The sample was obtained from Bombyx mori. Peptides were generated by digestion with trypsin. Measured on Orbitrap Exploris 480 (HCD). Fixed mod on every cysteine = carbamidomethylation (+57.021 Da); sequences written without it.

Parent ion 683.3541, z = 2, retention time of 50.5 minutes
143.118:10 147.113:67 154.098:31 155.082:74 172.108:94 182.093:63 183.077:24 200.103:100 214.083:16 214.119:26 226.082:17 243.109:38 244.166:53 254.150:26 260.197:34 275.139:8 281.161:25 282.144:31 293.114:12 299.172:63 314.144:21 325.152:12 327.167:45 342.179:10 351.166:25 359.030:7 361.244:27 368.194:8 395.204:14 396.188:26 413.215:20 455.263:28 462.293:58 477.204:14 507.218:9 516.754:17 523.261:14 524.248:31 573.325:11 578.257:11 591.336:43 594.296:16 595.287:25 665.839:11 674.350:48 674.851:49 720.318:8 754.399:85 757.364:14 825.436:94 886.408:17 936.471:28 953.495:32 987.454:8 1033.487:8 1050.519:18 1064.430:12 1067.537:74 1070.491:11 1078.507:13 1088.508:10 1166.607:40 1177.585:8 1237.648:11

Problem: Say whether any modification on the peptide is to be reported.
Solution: None to report.

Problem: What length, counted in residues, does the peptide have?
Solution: Residues: 12.

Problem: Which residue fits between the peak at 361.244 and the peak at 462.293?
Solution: A residue mass of 101.048, that of threonine (T), matches the observed gap of 101.049.

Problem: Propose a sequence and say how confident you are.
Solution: QAVNQAYETTLK (secure)

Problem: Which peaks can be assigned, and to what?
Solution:
* 147.113 = y1
* 172.108 = a2
* 182.093 = b2-H2O
* 183.077 = b2-NH3
* 200.103 = b2
* 214.119 = internal-VN
* 243.109 = internal-NQ
* 260.197 = y2
* 281.161 = b3-H2O
* 282.144 = b3-NH3
* 293.114 = internal-YE
* 299.172 = b3
* 314.144 = internal-NQA
* 342.179 = internal-VNQ
* 361.244 = y3
* 395.204 = b4-H2O
* 396.188 = b4-NH3
* 413.215 = b4
* 462.293 = y4
* 523.261 = b5-H2O
* 524.248 = b5-NH3
* 573.325 = y5-H2O
* 591.336 = y5
* 594.296 = b6-H2O
* 595.287 = b6-NH3
* 674.350 = precursor-H2O++
* 674.851 = precursor-H2O++ iso1
* 754.399 = y6
* 757.364 = b7-H2O
* 825.436 = y7
* 886.408 = b8-H2O
* 936.471 = y8-NH3
* 953.495 = y8
* 987.454 = b9-H2O
* 1050.519 = y9-NH3
* 1067.537 = y9
* 1088.508 = b10-H2O
* 1166.607 = y10
* 1237.648 = y11

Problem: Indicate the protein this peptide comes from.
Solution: Probable enoyl-CoA hydratase, mitochondrial (101745599, A0A8R2QYV5), residues 248 to 259; number of other genes with the same peptide: 2.

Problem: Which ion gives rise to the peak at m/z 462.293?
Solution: For m/z 462.293, the assignment is y4: the last 4 residues (TTLK), charge 1+.

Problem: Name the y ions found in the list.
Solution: y1, y2, y3, y4, y5, y6, y7, y8, y9, y10 and y11.

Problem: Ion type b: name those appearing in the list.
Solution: b2, b3 and b4.